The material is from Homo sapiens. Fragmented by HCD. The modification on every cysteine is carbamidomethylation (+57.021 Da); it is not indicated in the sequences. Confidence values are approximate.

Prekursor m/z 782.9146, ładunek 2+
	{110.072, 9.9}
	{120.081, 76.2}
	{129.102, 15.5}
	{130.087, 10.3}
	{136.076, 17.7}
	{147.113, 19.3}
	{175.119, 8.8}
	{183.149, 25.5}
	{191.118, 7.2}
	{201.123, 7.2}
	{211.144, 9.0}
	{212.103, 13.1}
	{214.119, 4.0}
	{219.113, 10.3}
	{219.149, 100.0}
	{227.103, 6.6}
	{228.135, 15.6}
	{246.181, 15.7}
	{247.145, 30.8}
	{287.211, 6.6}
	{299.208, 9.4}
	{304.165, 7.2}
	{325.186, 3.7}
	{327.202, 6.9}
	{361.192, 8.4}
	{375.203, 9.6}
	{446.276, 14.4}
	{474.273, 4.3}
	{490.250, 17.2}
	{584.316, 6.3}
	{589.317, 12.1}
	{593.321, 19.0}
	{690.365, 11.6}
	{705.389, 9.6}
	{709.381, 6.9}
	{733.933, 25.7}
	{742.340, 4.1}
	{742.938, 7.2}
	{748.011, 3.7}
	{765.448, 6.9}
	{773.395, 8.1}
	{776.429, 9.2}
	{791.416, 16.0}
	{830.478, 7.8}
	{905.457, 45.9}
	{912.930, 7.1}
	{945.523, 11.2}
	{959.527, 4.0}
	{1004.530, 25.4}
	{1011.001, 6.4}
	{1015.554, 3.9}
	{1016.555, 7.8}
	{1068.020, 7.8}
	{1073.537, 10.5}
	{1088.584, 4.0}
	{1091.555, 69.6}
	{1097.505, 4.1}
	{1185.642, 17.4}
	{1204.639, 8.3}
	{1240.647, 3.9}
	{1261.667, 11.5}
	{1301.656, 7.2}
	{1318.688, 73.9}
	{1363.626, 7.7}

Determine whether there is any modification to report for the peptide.
No, there is none to report.

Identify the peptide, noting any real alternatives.
  FVGGLSVNTTVEDVK 99%

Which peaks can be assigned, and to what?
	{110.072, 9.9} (unassigned)
	{120.081, 76.2} (imm. F)
	{129.102, 15.5} (y1-H2O)
	{130.087, 10.3} (y1-NH3)
	{136.076, 17.7} (unassigned)
	{147.113, 19.3} (y1)
	{175.119, 8.8} (unassigned)
	{183.149, 25.5} (unassigned)
	{191.118, 7.2} (unassigned)
	{201.123, 7.2} (internal LS)
	{211.144, 9.0} (unassigned)
	{212.103, 13.1} (unassigned)
	{214.119, 4.0} (internal VN)
	{219.113, 10.3} (unassigned)
	{219.149, 100.0} (a2)
	{227.103, 6.6} (unassigned)
	{228.135, 15.6} (internal GGL)
	{246.181, 15.7} (y2)
	{247.145, 30.8} (b2)
	{287.211, 6.6} (unassigned)
	{299.208, 9.4} (unassigned)
	{304.165, 7.2} (b3)
	{325.186, 3.7} (unassigned)
	{327.202, 6.9} (internal VGGL)
	{361.192, 8.4} (b4)
	{375.203, 9.6} (unassigned)
	{446.276, 14.4} (a5)
	{474.273, 4.3} (b5)
	{490.250, 17.2} (y4)
	{584.316, 6.3} (unassigned)
	{589.317, 12.1} (y5)
	{593.321, 19.0} (unassigned)
	{690.365, 11.6} (y6)
	{705.389, 9.6} (unassigned)
	{709.381, 6.9} (y14++)
	{733.933, 25.7} (unassigned)
	{742.340, 4.1} (unassigned)
	{742.938, 7.2} (unassigned)
	{748.011, 3.7} (unassigned)
	{765.448, 6.9} (unassigned)
	{773.395, 8.1} (unassigned)
	{776.429, 9.2} (unassigned)
	{791.416, 16.0} (y7)
	{830.478, 7.8} (unassigned)
	{905.457, 45.9} (y8)
	{912.930, 7.1} (unassigned)
	{945.523, 11.2} (unassigned)
	{959.527, 4.0} (unassigned)
	{1004.530, 25.4} (y9)
	{1011.001, 6.4} (unassigned)
	{1015.554, 3.9} (unassigned)
	{1016.555, 7.8} (unassigned)
	{1068.020, 7.8} (unassigned)
	{1073.537, 10.5} (y10-H2O)
	{1088.584, 4.0} (unassigned)
	{1091.555, 69.6} (y10)
	{1097.505, 4.1} (unassigned)
	{1185.642, 17.4} (unassigned)
	{1204.639, 8.3} (unassigned)
	{1240.647, 3.9} (unassigned)
	{1261.667, 11.5} (y12)
	{1301.656, 7.2} (unassigned)
	{1318.688, 73.9} (y13)
	{1363.626, 7.7} (unassigned)

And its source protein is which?
RNA-binding protein Musashi homolog 1 (MSI1, O43347), residues 112 to 126.

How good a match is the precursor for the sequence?
Since the calculated m/z is 782.9145, the error works out to +0.1 ppm.

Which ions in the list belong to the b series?
b2, b3, b4 and b5.

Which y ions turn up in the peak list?
y1, y2, y4, y5, y6, y7, y8, y9, y10, y12, y13 and y14.